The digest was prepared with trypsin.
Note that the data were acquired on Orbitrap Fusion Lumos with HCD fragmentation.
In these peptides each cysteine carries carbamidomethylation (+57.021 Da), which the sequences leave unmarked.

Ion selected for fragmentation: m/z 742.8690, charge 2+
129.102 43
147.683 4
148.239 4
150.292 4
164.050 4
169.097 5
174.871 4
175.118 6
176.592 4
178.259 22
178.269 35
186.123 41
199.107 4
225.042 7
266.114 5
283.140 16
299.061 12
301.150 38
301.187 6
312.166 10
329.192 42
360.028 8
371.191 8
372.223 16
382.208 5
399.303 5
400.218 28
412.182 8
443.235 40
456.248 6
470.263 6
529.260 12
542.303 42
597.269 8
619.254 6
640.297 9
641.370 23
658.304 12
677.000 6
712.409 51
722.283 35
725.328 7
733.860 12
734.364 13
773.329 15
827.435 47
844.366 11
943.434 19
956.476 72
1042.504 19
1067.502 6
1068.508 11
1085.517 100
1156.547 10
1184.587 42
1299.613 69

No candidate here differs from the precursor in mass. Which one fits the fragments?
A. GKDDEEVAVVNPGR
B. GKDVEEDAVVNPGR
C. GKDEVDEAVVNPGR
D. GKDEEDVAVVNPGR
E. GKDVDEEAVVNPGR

B

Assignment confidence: 0.99
Peak identities:
| m/z | ion |
|---|---|
| 169.097 | b2-NH3 |
| 175.118 | y1 |
| 186.123 | b2 |
| 283.140 | b3-H2O |
| 301.150 | b3 |
| 312.166 | y3-NH3 |
| 329.192 | y3 |
| 372.223 | a4 |
| 382.208 | b4-H2O |
| 400.218 | b4 |
| 443.235 | y4 |
| 529.260 | b5 |
| 542.303 | y5 |
| 640.297 | b6-H2O |
| 641.370 | y6 |
| 658.304 | b6 |
| 712.409 | y7 |
| 733.860 | parent-H2O 2+ |
| 734.364 | parent-H2O 2+ isotope |
| 773.329 | b7 |
| 827.435 | y8 |
| 844.366 | b8 |
| 943.434 | b9 |
| 956.476 | y9 |
| 1042.504 | b10 |
| 1067.502 | y10-H2O |
| 1085.517 | y10 |
| 1156.547 | b11 |
| 1184.587 | y11 |
| 1299.613 | y12 |